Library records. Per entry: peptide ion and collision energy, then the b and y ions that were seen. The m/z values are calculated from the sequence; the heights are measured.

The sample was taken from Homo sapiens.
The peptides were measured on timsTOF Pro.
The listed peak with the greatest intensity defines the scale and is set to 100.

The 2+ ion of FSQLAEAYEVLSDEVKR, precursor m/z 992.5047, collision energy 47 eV
363.166 (68) [b3]
402.282 (22) [y3]
476.250 (88) [b4]
531.325 (76) [y4]
547.287 (100) [b5]
646.352 (40) [y5]
676.330 (64) [b6]
733.384 (84) [y6]
747.367 (72) [b7]
846.468 (58) [y7]
910.430 (25) [b8]
945.536 (47) [y8]
1039.473 (60) [b9]
1074.579 (42) [y9]
1237.642 (22) [y10]
1308.679 (42) [y11]
1437.722 (41) [y12]
1508.759 (15) [y13]

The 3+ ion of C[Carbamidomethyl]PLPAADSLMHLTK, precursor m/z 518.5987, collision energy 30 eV
248.160 (74) [y2]
361.245 (61) [y3]
371.175 (76) [b3]
498.303 (17) [y4]
539.265 (36) [b5]
629.344 (79) [y5]
648.853 (19) [y12++]
812.361 (19) [b8]
829.460 (100) [y7]
1086.561 (17) [y10]
1183.614 (79) [y11]

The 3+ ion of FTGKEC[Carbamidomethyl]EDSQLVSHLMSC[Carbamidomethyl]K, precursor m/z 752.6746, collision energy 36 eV
307.143 (17) [y2]
394.175 (8) [y3]
431.699 (53) [y7++]
434.240 (16) [b4]
481.233 (39) [y8++]
525.216 (23) [y4]
527.711 (35) [b9++]
563.282 (34) [b5]
591.740 (31) [b10++]
638.300 (69) [y5]
645.321 (7) [y11++]
648.282 (8) [b11++]
697.816 (52) [b12++]
702.834 (18) [y12++]
723.313 (36) [b6]
741.332 (54) [b13++]
775.359 (53) [y6]
847.371 (29) [y14++]
852.356 (26) [b7]
862.391 (100) [y7]
911.892 (19) [y15++]
931.924 (34) [b16++]
961.459 (29) [y8]
967.383 (43) [b8]
975.440 (34) [b17++]
975.940 (24) [y16++]
1004.450 (31) [y17++]
1054.974 (33) [y18++]
1055.456 (31) [b18++]
1074.543 (19) [y9]
1182.473 (28) [b10]
1295.557 (8) [b11]
1481.658 (16) [b13]

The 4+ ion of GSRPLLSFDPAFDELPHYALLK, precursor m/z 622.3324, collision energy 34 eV
301.162 (25) [b3]
356.211 (23) [b7++]
372.724 (26) [y6++]
373.281 (16) [y3]
398.215 (16) [b4]
421.250 (42) [y7++]
429.745 (34) [b8++]
444.318 (6) [y4]
477.792 (14) [y8++]
511.299 (100) [b5]
542.313 (28) [y9++]
599.827 (24) [y10++]
607.381 (44) [y5]
624.383 (60) [b6]
673.361 (38) [y11++]
708.880 (64) [y12++]
711.415 (81) [b7]
744.440 (22) [y6]
757.406 (24) [y13++]
823.415 (7) [b15++]
841.493 (46) [y7]
858.483 (6) [b8]
954.577 (19) [y8]
973.510 (47) [b9]
1083.620 (16) [y9]
1141.600 (16) [b11]
1198.647 (20) [y10]
1345.715 (18) [y11]

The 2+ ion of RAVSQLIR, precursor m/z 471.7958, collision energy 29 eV
401.287 (13) [y3]
414.246 (53) [b4]
529.346 (12) [y4]
542.305 (100) [b5]
616.378 (27) [y5]
655.389 (49) [b6]
715.446 (66) [y6]
768.473 (29) [b7]
786.483 (82) [y7]

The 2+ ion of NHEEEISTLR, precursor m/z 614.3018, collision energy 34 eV
252.109 (47) [b2]
288.203 (11) [y2]
381.152 (33) [b3]
389.251 (22) [y3]
476.283 (57) [y4]
510.194 (23) [b4]
589.367 (44) [y5]
639.237 (25) [b5]
718.409 (51) [y6]
752.321 (18) [b6]
839.353 (9) [b7]
847.452 (64) [y7]
940.401 (2) [b8]
976.495 (100) [y8]

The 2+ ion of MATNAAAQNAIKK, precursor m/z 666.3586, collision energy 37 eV
275.208 (100) [y2]
489.213 (33) [b5]
573.372 (35) [y5]
701.430 (38) [y6]
772.468 (20) [y7]
843.505 (63) [y8]
914.542 (50) [y9]
1028.585 (38) [y10]
1129.632 (59) [y11]